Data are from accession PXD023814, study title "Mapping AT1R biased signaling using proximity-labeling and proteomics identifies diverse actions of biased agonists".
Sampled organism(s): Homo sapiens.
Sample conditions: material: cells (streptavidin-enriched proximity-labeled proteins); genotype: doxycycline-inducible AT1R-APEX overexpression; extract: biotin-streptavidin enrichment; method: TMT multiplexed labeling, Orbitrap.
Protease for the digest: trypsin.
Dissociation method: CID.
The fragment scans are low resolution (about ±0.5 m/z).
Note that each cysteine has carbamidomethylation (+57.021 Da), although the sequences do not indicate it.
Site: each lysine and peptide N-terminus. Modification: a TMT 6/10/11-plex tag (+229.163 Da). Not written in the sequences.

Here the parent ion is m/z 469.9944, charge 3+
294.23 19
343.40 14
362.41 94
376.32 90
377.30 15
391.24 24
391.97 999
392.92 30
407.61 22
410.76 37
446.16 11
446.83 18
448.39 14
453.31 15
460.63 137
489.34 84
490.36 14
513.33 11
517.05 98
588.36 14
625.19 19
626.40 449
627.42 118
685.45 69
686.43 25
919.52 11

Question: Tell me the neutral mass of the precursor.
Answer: 1406.961 Da, from (m/z − 1.00728) × 3.

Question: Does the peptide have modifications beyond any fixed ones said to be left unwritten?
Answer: None to report.

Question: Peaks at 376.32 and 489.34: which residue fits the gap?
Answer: Gap of 113.02 observed, consistent with residue mass 113.08 for leucine or isoleucine (L/I).

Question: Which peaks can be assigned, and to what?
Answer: 391.97 y5 2+, 626.40 b4, 460.63 b7 2+, 627.42 b4 isotope, 517.05 b8 2+, 362.41 b5 2+, 376.32 y1, 489.34 y2, 685.45 y4, 410.76 b6 2+, 686.43 y4 isotope, 377.30 y1 isotope, 490.36 y2 isotope, 513.33 b3

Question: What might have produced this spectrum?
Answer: VALLPPVLK
How sure: high, 99%

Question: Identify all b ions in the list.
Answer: b3, b4, b5, b6, b7 and b8.